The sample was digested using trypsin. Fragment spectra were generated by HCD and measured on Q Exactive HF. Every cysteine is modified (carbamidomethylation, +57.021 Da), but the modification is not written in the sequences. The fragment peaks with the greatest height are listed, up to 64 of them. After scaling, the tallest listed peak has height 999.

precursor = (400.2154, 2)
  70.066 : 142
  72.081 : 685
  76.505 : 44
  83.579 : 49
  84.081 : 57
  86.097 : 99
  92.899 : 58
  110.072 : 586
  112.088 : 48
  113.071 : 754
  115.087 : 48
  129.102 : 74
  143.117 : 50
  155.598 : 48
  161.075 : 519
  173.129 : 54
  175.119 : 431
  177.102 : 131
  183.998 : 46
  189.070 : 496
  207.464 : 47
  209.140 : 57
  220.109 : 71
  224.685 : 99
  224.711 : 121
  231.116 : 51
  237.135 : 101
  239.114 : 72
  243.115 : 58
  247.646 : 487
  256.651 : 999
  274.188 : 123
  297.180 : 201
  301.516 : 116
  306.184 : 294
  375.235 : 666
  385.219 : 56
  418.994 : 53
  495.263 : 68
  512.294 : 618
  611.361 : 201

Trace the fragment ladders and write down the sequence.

The precursor's neutral mass is 798.416 Da, given m/z 400.2154 and charge 2+.

Starting from water plus a proton (19.018), the y series reads from the C-terminus:
y1 175.119: +156.101 = R
y2 274.188: +99.069 = V
y3 375.235: +101.047 = T
y4 512.294: +137.059 = H
y5 611.361: +99.067 = V
Subtracting the last y ion from MH+: 188.06 = maybe G + M, or S + T; order not shown

Combined: (188.06 Da)VHTVR. These steps give only the mass of each gap.

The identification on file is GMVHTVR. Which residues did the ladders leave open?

- GM: calculated 188.062, observed 188.06
Total: 798.417 Da calculated, 798.416 Da from the precursor.

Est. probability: 99%
Assigned peaks: 256.651 is y4²⁺; 72.081 is immonium V; 375.235 is y3; 512.294 is y4; 110.072 is immonium H; 161.075 is a2; 189.070 is b2; 247.646 is y4-H2O²⁺; 175.119 is y1; 306.184 is y5²⁺; 611.361 is y5; 297.180 is y5-H2O²⁺; 274.188 is y2; 237.135 is VH internal; 239.114 is HT internal; 495.263 is y4-NH3; 209.140 is VH-CO internal; 231.116 is MV internal; 112.088 is immonium R-NH3